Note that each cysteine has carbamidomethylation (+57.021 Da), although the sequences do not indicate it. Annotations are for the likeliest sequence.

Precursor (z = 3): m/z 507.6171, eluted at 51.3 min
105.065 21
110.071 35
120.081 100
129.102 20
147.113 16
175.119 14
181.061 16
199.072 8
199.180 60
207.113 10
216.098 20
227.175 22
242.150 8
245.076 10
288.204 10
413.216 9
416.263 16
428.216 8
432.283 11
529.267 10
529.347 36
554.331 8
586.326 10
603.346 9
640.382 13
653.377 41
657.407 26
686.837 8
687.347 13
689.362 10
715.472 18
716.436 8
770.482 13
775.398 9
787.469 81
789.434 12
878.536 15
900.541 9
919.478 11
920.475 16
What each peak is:
| m/z | ion |
|---|---|
| 147.113 | y1 +K |
| 432.283 | y4 +TAL |
| 715.472 | y7 +ALV |
| 878.536 | y8 +Y |
| 653.377 | y12^2 |
| 216.098 | b2 +SQ |
| 129.102 | y1-18 |
| 199.072 | b2-17 |
Peptide matches:
1) SQPSDKYALVTALK [90%]
Elemental formula: C68H113N17O22
Calculated monoisotopic mass: 1519.8246 Da
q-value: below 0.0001
Neutral mass: 1519.829 Da
Residues whose order the peaks leave open: S1-Q2, P3-K6, A8-V10, T11-L13

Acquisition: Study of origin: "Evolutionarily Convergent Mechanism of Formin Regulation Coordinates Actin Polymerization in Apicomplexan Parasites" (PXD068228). Sample organism: Toxoplasma gondii ME49. Sample details: strain: ME49; extract: in-gel tryptic digest. Proteolysis was carried out with trypsin. Source instrument: Orbitrap Eclipse.